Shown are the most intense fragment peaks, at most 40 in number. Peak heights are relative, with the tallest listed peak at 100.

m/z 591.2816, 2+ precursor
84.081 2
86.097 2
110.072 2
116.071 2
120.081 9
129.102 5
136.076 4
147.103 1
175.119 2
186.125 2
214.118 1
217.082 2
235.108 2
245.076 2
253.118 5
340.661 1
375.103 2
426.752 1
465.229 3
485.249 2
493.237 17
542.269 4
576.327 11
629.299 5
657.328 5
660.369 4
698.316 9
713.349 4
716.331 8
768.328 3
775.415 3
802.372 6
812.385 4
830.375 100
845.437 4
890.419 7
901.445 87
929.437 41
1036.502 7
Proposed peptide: RAGAEGSSNVFS
ID confidence: 99%
Competing matches: none
Mods: none
Calculated mass: 1180.5473 Da
Precursor error: +1.2 ppm
Matched intensity: 73%
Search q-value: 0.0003
Source protein: Myosin regulatory light chain 11 (Myl11, P97457)
Protein positions: 9-20
Protein's organism: Mus musculus
Measured neutral mass: 1180.549 Da
Stretches of unproven order: R1-E5, F11-S12
Matched peaks: 253.118 (y2), 485.249 (b5), 542.269 (b6), 629.299 (b7), 716.331 (b8), 830.375 (b9), 929.437 (b10), 465.229 (b10^2), 235.108 (y2-H2O), 698.316 (b8-H2O), 901.445 (a10), 186.125 (int NV-CO), 214.118 (int NV), 120.081 (immonium F)

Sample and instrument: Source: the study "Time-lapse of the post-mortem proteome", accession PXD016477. Species: Mus musculus. Recorded for this sample: strain: CBB6F1; material: mandible (dentary); genotype: wild type; treatment: post-mortem at 21 °C; time: 24 h post-mortem. The proteins had been digested by trypsin. What were the spectra measured on? Q Exactive.